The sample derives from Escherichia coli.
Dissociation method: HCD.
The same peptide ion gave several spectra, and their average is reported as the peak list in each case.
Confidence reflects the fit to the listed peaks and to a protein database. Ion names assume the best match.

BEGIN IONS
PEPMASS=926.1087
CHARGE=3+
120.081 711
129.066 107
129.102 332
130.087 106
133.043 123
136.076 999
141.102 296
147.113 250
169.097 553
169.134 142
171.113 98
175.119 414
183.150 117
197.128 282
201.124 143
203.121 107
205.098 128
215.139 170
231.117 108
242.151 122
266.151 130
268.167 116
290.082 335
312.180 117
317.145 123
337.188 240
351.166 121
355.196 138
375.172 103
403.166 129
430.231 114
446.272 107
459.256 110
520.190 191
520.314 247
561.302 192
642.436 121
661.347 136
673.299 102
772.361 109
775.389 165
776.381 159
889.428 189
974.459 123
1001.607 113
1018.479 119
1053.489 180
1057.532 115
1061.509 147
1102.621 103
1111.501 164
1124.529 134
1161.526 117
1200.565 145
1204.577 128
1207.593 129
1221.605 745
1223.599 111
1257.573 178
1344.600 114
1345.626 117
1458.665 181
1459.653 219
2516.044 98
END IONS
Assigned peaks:
ion	m/z
y1 +R	175.119
y2 +H	312.180
y3 +F	459.256
y5 +TT	661.347
y6 +N	775.389
y8 +YN[Deamidated]	1053.489
y9 +F	1200.565
y10 +G	1257.573
y11 +S	1344.600
y12 +N	1458.665
b2 +AP	169.097
b3 +V	268.167
b4 +S	355.196
b4-H2O	337.188
a2	141.102
internal-NTT	317.145
imm F	120.081
imm Y	136.076
y6 M+1	776.381
y12 M+1	1459.653
Hits:
* APVSVQNFVNYVNSGFYN[Deamidated]NTTFHR [0.60]
* APVSVQNFVNYVNSGFYNN[Deamidated]TTFHR [0.40]
Same sequence; the site is what is uncertain.